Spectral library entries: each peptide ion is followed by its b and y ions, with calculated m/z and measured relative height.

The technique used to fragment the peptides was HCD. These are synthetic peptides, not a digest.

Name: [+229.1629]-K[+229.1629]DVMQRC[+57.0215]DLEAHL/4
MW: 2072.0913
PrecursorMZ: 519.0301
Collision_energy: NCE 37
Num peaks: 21
132.102 4 y1
269.161 14 y2
294.218 2 b1 2+
340.198 4 y3
351.731 25 b2 2+
401.265 7 b3 2+
406.246 3 b6 3+
459.590 1 b7 3+
466.786 8 b4 2+
469.241 1 y4
497.932 53 b8 3+
530.815 4 b5 2+
535.627 12 b9 3+
578.641 100 b10 3+
582.325 2 y5
602.320 44 b11 3+
702.455 2 b2
746.394 7 b8 2+
802.936 3 b9 2+
867.458 17 b10 2+
902.976 3 b11 2+

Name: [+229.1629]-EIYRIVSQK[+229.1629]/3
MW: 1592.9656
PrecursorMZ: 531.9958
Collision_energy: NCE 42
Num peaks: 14
359.213 53 b1
376.276 72 y1
396.234 32 b4 2+
452.776 4 b5 2+
472.297 81 b2
480.314 5 y6 2+
504.334 24 y2
545.827 10 b7 2+
561.845 8 y7 2+
591.366 100 y3
618.387 23 y8 2+
635.360 32 b3
690.435 46 y4
803.519 18 y5

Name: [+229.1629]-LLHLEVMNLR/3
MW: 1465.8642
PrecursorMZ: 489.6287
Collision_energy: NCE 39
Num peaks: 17
175.119 14 y1
288.203 4 y2
297.202 51 b3 2+
343.254 34 b1
353.744 9 b4 2+
402.246 7 y3
418.266 23 b5 2+
456.338 100 b2
467.800 6 b6 2+
506.274 2 y8 2+
533.286 21 y4
593.397 37 b3
632.355 32 y5
706.481 1 b4
761.397 35 y6
835.524 1 b5
874.482 13 y7

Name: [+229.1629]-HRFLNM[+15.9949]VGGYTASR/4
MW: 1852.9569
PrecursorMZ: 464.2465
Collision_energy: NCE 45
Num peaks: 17
175.119 43 y1
262.151 9 y2
262.169 5 b2 2+
299.847 4 b5 3+
333.188 24 y3
335.703 8 b3 2+
367.229 4 b1
392.245 13 b4 2+
434.236 28 y4
449.266 100 b5 2+
522.784 9 b6 2+
572.318 1 b7 2+
600.829 2 b8 2+
654.321 6 y6
711.342 9 y7
783.483 2 b4
897.526 4 b5

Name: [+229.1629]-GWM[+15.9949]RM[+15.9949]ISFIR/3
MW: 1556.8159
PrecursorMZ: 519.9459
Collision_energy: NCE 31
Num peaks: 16
175.119 100 y1
287.192 6 b1
288.203 8 y2
388.707 22 b4 2+
391.715 4 y6 2+
435.271 19 y3
469.766 6 y7 2+
473.271 18 b2
518.767 4 b6 2+
522.303 51 y4
562.283 11 b7 2+
620.306 8 b3
635.388 32 y5
635.817 40 b8 2+
692.359 27 b9 2+
782.423 12 y6

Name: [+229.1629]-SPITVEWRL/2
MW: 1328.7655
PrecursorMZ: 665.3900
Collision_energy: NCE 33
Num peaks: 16
132.102 1 y1
288.203 3 y2
317.202 77 b1
474.282 100 y3
507.293 2 y8 2+
527.339 13 b3
599.843 32 b8 2+
603.325 3 y4
628.387 21 b4
702.393 3 y5
727.455 24 b5
803.441 10 y6
856.498 85 b6
916.525 2 y7
1013.578 57 y8
1042.577 3 b7

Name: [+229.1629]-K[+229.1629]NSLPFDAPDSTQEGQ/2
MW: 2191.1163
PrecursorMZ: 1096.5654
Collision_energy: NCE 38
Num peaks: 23
147.076 16 y1
204.098 13 y2
333.140 7 y3
461.199 7 y4
562.247 4 y5
587.428 38 b1
666.390 53 b8 2+
701.471 33 b2
714.916 7 b9 2+
772.430 31 b10 2+
788.503 69 b3
815.946 9 b11 2+
861.358 13 y8
866.470 4 b12 2+
901.587 100 b4
930.499 4 b13 2+
932.396 4 y9
998.640 4 b5
1145.708 11 b6
1260.735 87 b7
1291.544 2 y12
1331.772 22 b8
1543.852 2 b10

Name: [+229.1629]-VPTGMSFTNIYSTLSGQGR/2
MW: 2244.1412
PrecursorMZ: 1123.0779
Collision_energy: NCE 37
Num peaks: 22
175.119 9 y1
232.140 3 y2
329.239 100 b1
360.199 2 y3
417.220 8 y4
504.252 11 y5
527.339 5 b3
584.361 3 b4
617.337 6 y6
715.401 5 b5
718.384 8 y7
802.433 5 b6
805.416 15 y8
968.480 17 y9
1081.564 6 y10
1164.592 6 b9
1195.607 9 y11
1277.676 3 b10
1296.654 7 y12
1443.723 5 y13
1530.755 5 y14
1916.917 7 y18

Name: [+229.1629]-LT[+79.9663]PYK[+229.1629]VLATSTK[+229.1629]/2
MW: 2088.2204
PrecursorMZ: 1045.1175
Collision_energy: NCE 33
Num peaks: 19
343.254 17 b1
376.276 20 y1
477.323 8 y2
524.268 31 b2
564.355 9 y3
653.429 4 y8 2+
665.403 12 y4
736.440 13 y5
783.487 100 y10 2+
784.384 2 b4
849.524 11 y6
873.994 1 y11 2+
948.593 11 y7
1141.642 2 b5
1240.711 2 b6
1305.851 3 y8
1353.795 1 b7
1424.832 1 b8
1565.967 31 y10

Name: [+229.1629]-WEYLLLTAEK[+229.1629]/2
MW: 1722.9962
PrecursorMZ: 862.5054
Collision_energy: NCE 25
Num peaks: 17
376.276 72 y1
416.250 52 b1
505.318 51 y2
545.292 58 b2
576.355 71 y3
677.403 100 y4
708.355 44 b3
790.487 74 y5
821.440 80 b4
903.571 69 y6
934.524 61 b5
1016.655 16 y7
1047.608 69 b6
1148.655 26 b7
1179.719 28 y8
1308.761 24 y9
1348.735 23 b9

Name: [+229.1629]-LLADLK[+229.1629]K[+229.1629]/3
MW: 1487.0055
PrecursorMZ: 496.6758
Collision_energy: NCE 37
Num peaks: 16
343.254 27 b1
367.270 2 y2 2+
376.276 16 y1
423.812 100 y3 2+
456.338 14 b2
481.326 10 y4 2+
516.845 18 y5 2+
527.375 7 b3
556.876 9 b6 2+
573.387 36 y6 2+
642.402 40 b4
733.534 2 y2
755.486 3 b5
846.618 1 y3
961.645 2 y4
1032.682 2 y5